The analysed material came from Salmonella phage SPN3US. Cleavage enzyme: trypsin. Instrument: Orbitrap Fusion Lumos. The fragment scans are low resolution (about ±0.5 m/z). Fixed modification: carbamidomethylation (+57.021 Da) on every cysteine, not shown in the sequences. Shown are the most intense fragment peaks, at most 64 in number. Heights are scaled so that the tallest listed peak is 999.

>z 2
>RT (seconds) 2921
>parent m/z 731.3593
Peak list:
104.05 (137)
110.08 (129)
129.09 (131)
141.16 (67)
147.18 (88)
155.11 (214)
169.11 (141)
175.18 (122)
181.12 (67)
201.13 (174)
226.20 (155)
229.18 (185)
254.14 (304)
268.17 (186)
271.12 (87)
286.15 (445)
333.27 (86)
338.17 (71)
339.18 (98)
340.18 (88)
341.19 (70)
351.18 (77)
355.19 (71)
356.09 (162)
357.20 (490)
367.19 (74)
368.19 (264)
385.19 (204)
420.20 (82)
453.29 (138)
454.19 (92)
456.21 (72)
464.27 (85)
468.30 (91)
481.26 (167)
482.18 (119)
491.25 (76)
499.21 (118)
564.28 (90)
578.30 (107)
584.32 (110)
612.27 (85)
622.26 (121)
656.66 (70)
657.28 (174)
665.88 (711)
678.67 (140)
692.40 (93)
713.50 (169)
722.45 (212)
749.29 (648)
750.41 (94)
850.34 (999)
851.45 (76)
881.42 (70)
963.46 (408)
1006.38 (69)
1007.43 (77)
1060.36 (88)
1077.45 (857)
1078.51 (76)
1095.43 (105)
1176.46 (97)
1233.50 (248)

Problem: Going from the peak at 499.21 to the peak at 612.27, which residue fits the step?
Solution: Difference 113.06, in line with leucine or isoleucine (L/I) (residue mass 113.08).

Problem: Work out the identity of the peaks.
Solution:
y1 175.18
a2 201.13
b2 229.18
b3-H2O 268.17
b3 286.15
y3 333.27
a4 357.20
b4-H2O 367.19
b4 385.19
y4 420.20
b5-H2O 481.26
y5 491.25
b5 499.21
y6 578.30
a6 584.32
b6 612.27
y14 2+ 665.88
y7 692.40
b7 713.50
parent-H2O 2+ 722.45
y8 749.29
y8 isotope 750.41
y9 850.34
y9 isotope 851.45
y10 963.46
y11 1077.45
y11 isotope 1078.51
y12 1176.46
y13 1233.50

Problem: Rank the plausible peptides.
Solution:
#1 MPGVNLTGNSASGTR | 0.99

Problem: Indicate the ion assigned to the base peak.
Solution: The signal at m/z 850.34 is annotated y9: the last 9 residues (TGNSASGTR), charge 1+.